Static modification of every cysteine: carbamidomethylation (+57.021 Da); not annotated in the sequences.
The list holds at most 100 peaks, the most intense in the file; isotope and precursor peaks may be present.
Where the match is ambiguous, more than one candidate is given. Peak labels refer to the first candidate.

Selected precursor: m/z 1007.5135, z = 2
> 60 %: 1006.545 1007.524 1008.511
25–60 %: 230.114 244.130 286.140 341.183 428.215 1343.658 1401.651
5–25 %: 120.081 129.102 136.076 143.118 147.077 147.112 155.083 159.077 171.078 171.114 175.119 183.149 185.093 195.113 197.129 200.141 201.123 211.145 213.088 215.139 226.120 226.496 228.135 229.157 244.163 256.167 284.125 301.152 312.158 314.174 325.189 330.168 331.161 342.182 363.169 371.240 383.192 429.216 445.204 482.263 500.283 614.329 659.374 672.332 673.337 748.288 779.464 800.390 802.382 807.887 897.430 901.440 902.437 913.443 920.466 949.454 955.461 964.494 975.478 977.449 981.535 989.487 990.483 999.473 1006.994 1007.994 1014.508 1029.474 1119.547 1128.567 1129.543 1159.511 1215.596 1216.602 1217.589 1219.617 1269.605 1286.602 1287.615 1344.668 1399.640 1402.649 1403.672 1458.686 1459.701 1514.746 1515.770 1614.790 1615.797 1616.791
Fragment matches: 143.118 = a2 | 171.114 = b2 | 175.119 = y1 | 286.140 = b3 | 312.158 = internal DLT-H2O | 330.168 = internal DLT | 371.240 = y3 | 482.263 = b5-H2O | 500.283 = y4 | 614.329 = y5 | 800.390 = y7 | 901.440 = y8 | 902.437 = y8+i | 913.443 = y17-H2O²⁺ | 1128.567 = y10 | 1215.596 = y11 | 1216.602 = y11+i | 1269.605 = y12-NH3 | 1401.651 = y13 | 1402.649 = y13+i | 1514.746 = b15 | 1615.797 = y15 | 1616.791 = y15+i
Candidates:
1. AVDLTIDASNLTGENEPVR [99%]
Explained intensity: 23%; Backbone bonds with an ion: 12 of 18

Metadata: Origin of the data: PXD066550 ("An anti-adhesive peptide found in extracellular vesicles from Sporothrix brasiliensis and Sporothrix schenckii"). The biological source of the sample is Sporothrix sp. The protease here was trypsin. Instrument: Orbitrap Exploris 480, HCD.